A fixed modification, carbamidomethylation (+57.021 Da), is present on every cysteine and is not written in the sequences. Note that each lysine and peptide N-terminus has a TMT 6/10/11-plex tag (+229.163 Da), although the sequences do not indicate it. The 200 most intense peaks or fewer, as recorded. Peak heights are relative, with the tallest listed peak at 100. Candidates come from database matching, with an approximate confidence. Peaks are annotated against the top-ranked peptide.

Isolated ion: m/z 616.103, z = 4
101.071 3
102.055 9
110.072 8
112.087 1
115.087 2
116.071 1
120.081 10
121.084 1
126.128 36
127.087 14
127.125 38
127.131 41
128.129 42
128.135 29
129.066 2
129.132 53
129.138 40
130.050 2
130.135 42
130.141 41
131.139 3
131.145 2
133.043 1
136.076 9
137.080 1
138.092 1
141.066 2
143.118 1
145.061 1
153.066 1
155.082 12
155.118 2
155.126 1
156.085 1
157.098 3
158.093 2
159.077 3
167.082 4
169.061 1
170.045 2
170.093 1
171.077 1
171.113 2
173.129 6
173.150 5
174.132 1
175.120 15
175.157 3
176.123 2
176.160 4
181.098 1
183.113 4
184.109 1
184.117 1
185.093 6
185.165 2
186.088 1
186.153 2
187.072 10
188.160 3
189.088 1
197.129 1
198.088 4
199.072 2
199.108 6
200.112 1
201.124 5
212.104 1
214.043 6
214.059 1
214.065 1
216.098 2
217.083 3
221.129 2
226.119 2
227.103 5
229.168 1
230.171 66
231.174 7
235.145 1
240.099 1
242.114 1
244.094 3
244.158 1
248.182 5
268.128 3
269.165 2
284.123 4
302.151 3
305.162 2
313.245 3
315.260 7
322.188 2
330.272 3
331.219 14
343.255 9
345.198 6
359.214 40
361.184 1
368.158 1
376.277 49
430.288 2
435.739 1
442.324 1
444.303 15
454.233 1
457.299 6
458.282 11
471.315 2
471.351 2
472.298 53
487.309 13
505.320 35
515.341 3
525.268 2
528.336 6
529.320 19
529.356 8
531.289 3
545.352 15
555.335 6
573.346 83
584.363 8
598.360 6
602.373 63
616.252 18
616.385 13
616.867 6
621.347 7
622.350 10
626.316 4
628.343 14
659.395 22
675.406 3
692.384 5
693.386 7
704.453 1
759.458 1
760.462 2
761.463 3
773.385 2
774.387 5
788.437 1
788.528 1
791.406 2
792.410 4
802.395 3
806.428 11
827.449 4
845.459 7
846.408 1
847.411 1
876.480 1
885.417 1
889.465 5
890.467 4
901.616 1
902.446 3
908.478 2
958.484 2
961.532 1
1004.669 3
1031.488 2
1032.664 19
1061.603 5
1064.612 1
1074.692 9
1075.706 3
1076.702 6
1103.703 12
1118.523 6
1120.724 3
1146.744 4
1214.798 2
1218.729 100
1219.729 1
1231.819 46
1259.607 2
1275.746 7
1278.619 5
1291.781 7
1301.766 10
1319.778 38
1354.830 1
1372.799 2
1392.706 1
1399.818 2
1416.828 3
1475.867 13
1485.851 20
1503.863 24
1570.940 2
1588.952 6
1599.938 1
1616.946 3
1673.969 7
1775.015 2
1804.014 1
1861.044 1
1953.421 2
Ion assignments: b7+ = 1218.729, intact tag = 230.171, y3+ = 602.373, reporter = 129.132, y1+ = 376.277, reporter = 130.135, reporter = 128.129, reporter = 127.131, reporter = 130.141, reporter = 129.138, reporter = 127.125, b8+ = 1319.778, reporter = 126.128, y2+ = 505.320, reporter = 128.135, b10+ = 1503.863, y4+ = 659.395, b10-H2O+ = 1485.851, b5+ = 1032.664, int(GP-CO) = 127.087, a10+ = 1475.867, y2-H2O+ = 487.309, b6+ = 1103.703, int(GP) = 155.082, F immonium = 120.081, b8-H2O+ = 1301.766, int(AD) = 187.072, b1+ = 343.255, E immonium = 102.055, y3-H2O+ = 584.363, b12+ = 1673.969, a8+ = 1291.781, y6+ = 845.459, intact tag iso1 = 231.174, a1+ = 315.260, b2+ = 457.299, a11+ = 1588.952, int(SL-CO) = 173.129, int(TP) = 199.108, int(PS) = 185.093, b3+ = 528.336, int(PE) = 227.103, int(SL) = 201.124, int(PS-H2O) = 167.082, y6-H2O+ = 827.449, int(EGP) = 284.123, int(SL-H2O) = 183.113, a5+ = 1004.669, int(GEG) = 244.094, b4+ = 675.406, int(AD-CO) = 159.077, b9+ = 1416.828, int(PS-CO) = 157.098, int(DT) = 217.083, reporter = 131.139, a6+ = 1075.706, b11+ = 1616.946, int(NA-CO) = 158.093, int(LG) = 171.113, reporter = 131.145, int(DT-H2O) = 199.072, int(LG-CO) = 143.118, int(GP) iso1 = 156.085, int(NA) = 186.088, b7+ iso1 = 1219.729, int(DT-CO) = 189.088, int(SL-CO) iso1 = 174.132, y2-H2O++ = 244.158, y5+ = 788.437, int(TP-H2O) = 181.098, int(SL-H2O) iso1 = 184.117, F immonium iso1 = 121.084, int(TP) iso1 = 200.112
Matches:
  LNAFKADTPSLGEGPEK (99%)
Calculated mass: 2460.3833 Da | Intensity explained: 61% | Protein: Syntaxin-binding protein 2 (STXBP2, Q15833) | Position in protein: 209-225 | Neutral mass: 2460.383 Da

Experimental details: Biological source: Homo sapiens. The peptides come from proteins digested with trypsin. Instrument | Q Exactive HF-X. Note that fragments of known charge are reported as if singly charged.